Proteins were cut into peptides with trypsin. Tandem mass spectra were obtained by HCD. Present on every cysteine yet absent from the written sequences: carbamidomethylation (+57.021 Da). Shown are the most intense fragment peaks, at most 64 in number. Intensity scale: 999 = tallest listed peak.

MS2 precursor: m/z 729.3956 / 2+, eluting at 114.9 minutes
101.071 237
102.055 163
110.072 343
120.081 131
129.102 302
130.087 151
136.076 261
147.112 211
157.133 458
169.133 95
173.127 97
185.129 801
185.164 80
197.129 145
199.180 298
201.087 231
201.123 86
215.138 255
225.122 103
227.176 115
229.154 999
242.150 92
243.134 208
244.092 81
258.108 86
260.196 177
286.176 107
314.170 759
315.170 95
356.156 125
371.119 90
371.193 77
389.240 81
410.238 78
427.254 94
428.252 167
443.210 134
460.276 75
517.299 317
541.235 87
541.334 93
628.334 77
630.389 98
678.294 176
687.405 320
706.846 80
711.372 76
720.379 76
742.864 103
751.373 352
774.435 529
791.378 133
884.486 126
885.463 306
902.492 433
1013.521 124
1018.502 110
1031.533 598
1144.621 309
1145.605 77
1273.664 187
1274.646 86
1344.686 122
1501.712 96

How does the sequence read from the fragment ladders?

Since the precursor at m/z 729.3956 has charge 2+, its neutral mass is 1456.777 Da.

y ladder, read from the C-terminal end, beginning with water plus a proton (19.018):
y1 147.112: +128.094 = K
y2 260.196: +113.084 = L/I
y3 389.240: +129.044 = E
y4 460.276: +71.036 = A
y5 517.299: +57.023 = G
y6 630.389: +113.090 = L/I
y7 687.405: +57.016 = G
y8 774.435: +87.030 = S
y9 902.492: +128.057 = Q
y10 1031.533: +129.041 = E
y11 1144.621: +113.088 = L/I
y12 1273.664: +129.043 = E
y13 1344.686: +71.022 = A
From the last y ion up to MH+: 113.10 = L/I

The b ions, taken from the N-terminus, build up from a proton (1.007):
b2 185.129: +184.122 = a mass that would fit A + L/I
b3 314.170: +129.041 = E
b4 427.254: +113.084 = L/I

The matching peptide is IAELEQSGLGAELK; 1456.777 Da is its calculated mass. Note that the steps do not separate L from I.

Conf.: 0.99
Fragment matches:
101.071,imm. Q
102.055,imm. E
129.102,y1-H2O
130.087,y1-NH3
147.112,y1
157.133,a2
185.129,b2
201.087,internal AE
215.138,internal EL-CO
225.122,internal EL-H2O
242.150,internal LGA
243.134,internal EL
258.108,internal EQ
260.196,y2
286.176,a3
314.170,b3
371.193,internal LEQ
389.240,y3
427.254,b4
443.210,internal AELE
460.276,y4
517.299,y5
628.334,y12-H2O++
630.389,y6
687.405,y7
774.435,y8
884.486,y9-H2O
885.463,y9-NH3
902.492,y9
1013.521,y10-H2O
1031.533,y10
1144.621,y11
1273.664,y12
1344.686,y13